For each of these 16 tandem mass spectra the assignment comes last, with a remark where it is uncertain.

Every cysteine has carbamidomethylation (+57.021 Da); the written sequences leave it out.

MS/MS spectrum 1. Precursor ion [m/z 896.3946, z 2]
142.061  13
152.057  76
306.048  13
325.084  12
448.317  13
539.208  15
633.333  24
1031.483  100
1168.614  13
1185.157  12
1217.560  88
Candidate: GETSEAWGPEDHYVSK
Reliability: possible
Fragment ions: 633.333 is y(5); 1031.483 is y(9); 1217.560 is y(10)

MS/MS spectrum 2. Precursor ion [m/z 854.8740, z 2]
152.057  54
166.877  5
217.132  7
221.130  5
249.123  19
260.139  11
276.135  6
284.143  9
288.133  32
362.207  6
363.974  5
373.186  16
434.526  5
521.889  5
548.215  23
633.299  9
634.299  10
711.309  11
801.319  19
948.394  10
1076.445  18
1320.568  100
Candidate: TWTPFQFYSSECR
Reliability: probable
Modifications: only the fixed ones; Formula: C78H105N19O23S; Intensity explained: 60%; Cleavages seen: 5 of 12; Order taken from the database: T1-W2, P4-F5, Y8-R13
Fragment ions: 801.319 is y(6); 948.394 is y(7); 1076.445 is y(8); 1320.568 is y(10); 711.309 is y(11)(2+); 288.133 is b(2); 633.299 is b(5); 260.139 is a(2); 276.135 is int(FQ); 373.186 is int(PFQ)

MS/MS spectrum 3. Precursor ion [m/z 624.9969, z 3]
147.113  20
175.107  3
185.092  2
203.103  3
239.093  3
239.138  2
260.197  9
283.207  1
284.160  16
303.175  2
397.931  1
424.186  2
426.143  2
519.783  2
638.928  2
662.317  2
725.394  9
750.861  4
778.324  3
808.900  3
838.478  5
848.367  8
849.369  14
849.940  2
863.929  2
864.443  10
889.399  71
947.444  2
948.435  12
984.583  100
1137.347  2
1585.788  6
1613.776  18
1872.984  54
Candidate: RETQTSADPGRETALLK
Reliability: probable
Modifications: none; Formula: C77H133N25O29; Intensity explained: 72%; Cleavages seen: 4 of 16; Order taken from the database: R1-D8, P9-A14
Fragment ions: 147.113 is y(1); 260.197 is y(2); 984.583 is y(9); 889.399 is b(8); 750.861 is b(14)(2+); 1613.776 is b(15); 849.940 is y(16)-18(2+); 1585.788 is a(15); 1872.984 is parent

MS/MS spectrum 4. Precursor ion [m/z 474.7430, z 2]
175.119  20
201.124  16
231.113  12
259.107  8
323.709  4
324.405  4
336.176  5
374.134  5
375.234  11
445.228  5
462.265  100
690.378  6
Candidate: (-17.03)-QFDISSLR
Reliability: confident
Modifications: cyclisation to pyroglutamate on the N-terminus; Formula: C42H65N11O14; Intensity explained: 91%; Cleavages seen: 5 of 7; Order taken from the database: Q1-F2, S6-L7
Fragment ions: 175.119 is y(1); 375.234 is y(3); 462.265 is y(4); 690.378 is y(6); 259.107 is b(2); 374.134 is b(3); 231.113 is a(2); 201.124 is int(IS)

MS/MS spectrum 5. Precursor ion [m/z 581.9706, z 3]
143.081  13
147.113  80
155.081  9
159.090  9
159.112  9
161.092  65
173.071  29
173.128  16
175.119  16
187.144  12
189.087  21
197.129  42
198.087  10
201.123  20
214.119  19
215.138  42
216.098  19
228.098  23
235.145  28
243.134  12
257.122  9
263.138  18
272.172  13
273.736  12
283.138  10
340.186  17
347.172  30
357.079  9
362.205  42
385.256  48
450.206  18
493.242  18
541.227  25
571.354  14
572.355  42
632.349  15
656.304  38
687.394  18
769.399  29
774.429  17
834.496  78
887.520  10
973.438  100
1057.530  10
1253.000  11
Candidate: VYSLTNPSLLYMSQK
Reliability: probable
Modifications: none; Formula: C79H126N18O24S; Intensity explained: 22%; Cleavages seen: 6 of 14; Order taken from the database: V1-Y2, S3-L9, S13-Q14
Fragment ions: 147.113 is y(1); 362.205 is y(3); 493.242 is y(4); 656.304 is y(5); 769.399 is y(6); 263.138 is b(2); 235.145 is a(2)

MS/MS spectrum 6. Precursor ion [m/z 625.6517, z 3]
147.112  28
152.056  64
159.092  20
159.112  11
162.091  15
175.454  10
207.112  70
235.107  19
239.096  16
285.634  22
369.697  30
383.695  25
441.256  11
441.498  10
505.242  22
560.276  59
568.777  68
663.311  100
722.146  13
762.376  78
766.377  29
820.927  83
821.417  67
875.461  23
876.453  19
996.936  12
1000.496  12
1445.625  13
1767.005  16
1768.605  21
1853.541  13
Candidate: FSPSNRDPVIVSAGWDK
Reliability: probable
Modifications: none; Formula: C84H127N23O26; Intensity explained: 45%; Cleavages seen: 6 of 16; Order taken from the database: F1-S2, P3-V9, S12-A13, G14-D16
Fragment ions: 147.112 is y(1); 505.242 is y(4); 663.311 is y(6); 762.376 is y(7); 875.461 is y(8); 820.927 is y(15)(2+); 235.107 is b(2); 1000.496 is b(9); 207.112 is a(2); 159.092 is immonium W

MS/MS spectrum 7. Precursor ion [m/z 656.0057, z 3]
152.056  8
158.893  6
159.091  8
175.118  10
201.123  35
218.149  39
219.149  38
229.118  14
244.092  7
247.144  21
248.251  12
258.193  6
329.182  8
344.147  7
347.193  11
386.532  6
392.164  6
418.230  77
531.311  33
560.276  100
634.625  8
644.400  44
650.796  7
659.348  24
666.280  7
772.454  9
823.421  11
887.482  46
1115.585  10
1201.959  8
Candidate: FVESSTSIDLDQLLAEAK
Reliability: confident
Modifications: none; Formula: C86H140N20O32; Intensity explained: 64%; Cleavages seen: 9 of 17; Order taken from the database: F1-V2, E3-I8, D9-L10, A17-K18
Fragment ions: 218.149 is y(2); 347.193 is y(3); 418.230 is y(4); 531.311 is y(5); 644.400 is y(6); 772.454 is y(7); 887.482 is y(8); 1115.585 is y(10); 247.144 is b(2); 201.123 is y(2)-17; 329.182 is y(3)-18; 219.149 is a(2); 229.118 is int(VE); 244.092 is int(DQ); 344.147 is int(DLD)

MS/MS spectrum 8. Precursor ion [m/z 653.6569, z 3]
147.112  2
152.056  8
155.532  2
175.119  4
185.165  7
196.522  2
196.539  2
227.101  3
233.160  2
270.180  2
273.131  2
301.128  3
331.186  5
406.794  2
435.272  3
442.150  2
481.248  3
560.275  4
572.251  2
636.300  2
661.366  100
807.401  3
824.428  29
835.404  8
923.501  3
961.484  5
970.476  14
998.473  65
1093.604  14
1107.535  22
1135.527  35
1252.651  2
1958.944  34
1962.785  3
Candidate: IREWYSYHYPELFR
Reliability: probable
Modifications: none; Formula: C95H127N23O23; Intensity explained: 84%; Cleavages seen: 6 of 13; Order taken from the database: I1-S6, P10-E11, L12-F13
Fragment ions: 175.119 is y(1); 435.272 is y(3); 661.366 is y(5); 331.186 is y(5)(2+); 824.428 is y(6); 961.484 is y(7); 481.248 is y(7)(2+); 835.404 is b(6); 998.473 is b(7); 1135.527 is b(8); 807.401 is y(6)-17; 1107.535 is y(8)-17; 970.476 is a(7); 1958.944 is parent; 227.101 is int(PE); 301.128 is int(YH)

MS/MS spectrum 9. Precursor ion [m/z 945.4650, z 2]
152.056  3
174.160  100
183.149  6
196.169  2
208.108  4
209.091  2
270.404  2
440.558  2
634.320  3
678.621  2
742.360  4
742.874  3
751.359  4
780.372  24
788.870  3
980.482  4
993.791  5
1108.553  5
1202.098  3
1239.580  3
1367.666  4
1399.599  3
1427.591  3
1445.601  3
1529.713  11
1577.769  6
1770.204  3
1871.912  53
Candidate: QPSPIQMQSIPFMTER
Reliability: probable
Modifications: none; Formula: C82H132N22O25S2; Intensity explained: 20%; Cleavages seen: 6 of 15; Order taken from the database: Q1-S3, P4-I5, S9-I10, P11-R16
Fragment ions: 780.372 is y(6); 980.482 is y(8); 1108.553 is y(9); 1239.580 is y(10); 1367.666 is y(11); 1577.769 is y(13); 208.108 is b(2)-18; 209.091 is b(2)-17; 634.320 is b(6)-17

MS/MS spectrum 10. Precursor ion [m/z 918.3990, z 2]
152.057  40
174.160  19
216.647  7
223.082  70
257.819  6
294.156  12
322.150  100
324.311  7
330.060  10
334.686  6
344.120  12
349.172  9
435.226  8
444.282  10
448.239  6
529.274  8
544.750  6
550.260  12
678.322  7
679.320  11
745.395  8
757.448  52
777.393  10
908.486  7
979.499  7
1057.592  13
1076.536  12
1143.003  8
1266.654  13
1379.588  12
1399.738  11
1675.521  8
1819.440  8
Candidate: NNDLPDDFCWDPVTK
Reliability: probable
Modifications: only the fixed ones; Formula: C80H114N20O28S; Intensity explained: 8%; Cleavages seen: 4 of 14; Order taken from the database: N1-D3, P5-C9, W10-D11, P12-K15
Fragment ions: 444.282 is y(4); 745.395 is y(6); 1379.588 is y(11); 344.120 is b(3)

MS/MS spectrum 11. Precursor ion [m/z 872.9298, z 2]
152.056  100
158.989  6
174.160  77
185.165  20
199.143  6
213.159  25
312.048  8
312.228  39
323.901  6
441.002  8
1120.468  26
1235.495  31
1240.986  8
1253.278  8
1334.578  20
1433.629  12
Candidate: LVVVVDGLDNCEQER
Reliability: probable
Modifications: only the fixed ones; Formula: C72H121N21O27S; Intensity explained: 40%; Cleavages seen: 4 of 14; Order taken from the database: L1-V2, G7-R15
Fragment ions: 1120.468 is y(9); 1235.495 is y(10); 1433.629 is y(12); 213.159 is b(2); 312.228 is b(3); 185.165 is a(2); 199.143 is int(VV)

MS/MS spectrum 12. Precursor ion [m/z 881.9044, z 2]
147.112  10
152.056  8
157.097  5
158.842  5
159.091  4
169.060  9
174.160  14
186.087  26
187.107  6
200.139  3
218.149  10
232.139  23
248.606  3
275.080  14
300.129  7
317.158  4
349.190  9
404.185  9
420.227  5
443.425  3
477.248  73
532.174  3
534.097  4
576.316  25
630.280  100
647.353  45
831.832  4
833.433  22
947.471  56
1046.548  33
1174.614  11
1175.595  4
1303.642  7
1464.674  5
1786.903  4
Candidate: GQNCEQVNWAVGAMAK
Reliability: confident
Modifications: only the fixed ones; Formula: C73H115N23O24S2; Intensity explained: 63%; Cleavages seen: 13 of 15; Order taken from the database: G1-Q2, E5-Q6
Fragment ions: 147.112 is y(1); 218.149 is y(2); 349.190 is y(3); 420.227 is y(4); 477.248 is y(5); 576.316 is y(6); 647.353 is y(7); 833.433 is y(8); 947.471 is y(9); 1046.548 is y(10); 1303.642 is y(12); 186.087 is b(2); 300.129 is b(3); 200.139 is y(2)-18; 169.060 is b(2)-17; 157.097 is int(VG); 275.080 is int(NC); 159.091 is immonium W

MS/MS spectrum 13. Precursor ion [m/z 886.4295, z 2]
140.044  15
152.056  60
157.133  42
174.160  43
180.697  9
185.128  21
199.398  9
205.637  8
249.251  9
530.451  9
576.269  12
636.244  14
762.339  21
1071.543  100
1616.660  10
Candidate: AIEDSGQPVLWADENK
Reliability: probable
Modifications: none; Formula: C77H118N20O28; Intensity explained: 51%; Cleavages seen: 4 of 15; Order taken from the database: A1-I2, E3-Q7, P8-L10, A12-K16
Fragment ions: 576.269 is y(5); 762.339 is y(6); 1071.543 is y(9); 185.128 is b(2); 157.133 is a(2)

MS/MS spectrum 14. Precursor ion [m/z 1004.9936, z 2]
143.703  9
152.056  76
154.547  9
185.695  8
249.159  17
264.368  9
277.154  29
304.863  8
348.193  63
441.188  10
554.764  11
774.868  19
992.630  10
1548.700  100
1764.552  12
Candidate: YLALPSEENTQAVSETTR
Reliability: possible
Fragment ions: 1548.700 is y(14); 774.868 is y(14)(2+); 277.154 is b(2); 348.193 is b(3); 249.159 is a(2)

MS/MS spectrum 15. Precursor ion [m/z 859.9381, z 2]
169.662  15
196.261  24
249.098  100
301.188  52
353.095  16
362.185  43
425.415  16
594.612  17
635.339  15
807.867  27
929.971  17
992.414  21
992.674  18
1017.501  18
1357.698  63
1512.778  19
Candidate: (-17.03)-QHIPSPVGTVAAESSQK
Reliability: possible
Fragment ions: 249.098 is b(2); 362.185 is b(3); 1357.698 is b(14)

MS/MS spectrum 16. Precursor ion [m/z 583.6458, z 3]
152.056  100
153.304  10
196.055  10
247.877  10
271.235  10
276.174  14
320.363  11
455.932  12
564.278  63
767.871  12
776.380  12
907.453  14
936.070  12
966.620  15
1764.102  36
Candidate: FKPLEQVTLEPYER
Reliability: possible
Fragment ions: 564.278 is y(4); 907.453 is y(7); 276.174 is b(2)

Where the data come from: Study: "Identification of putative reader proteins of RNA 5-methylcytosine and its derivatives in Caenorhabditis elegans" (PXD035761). The biological source of the sample is Caenorhabditis elegans. enzyme=trypsin. Measured on Q Exactive. Fragments with a clear isotope pattern were recalculated as singly charged ions.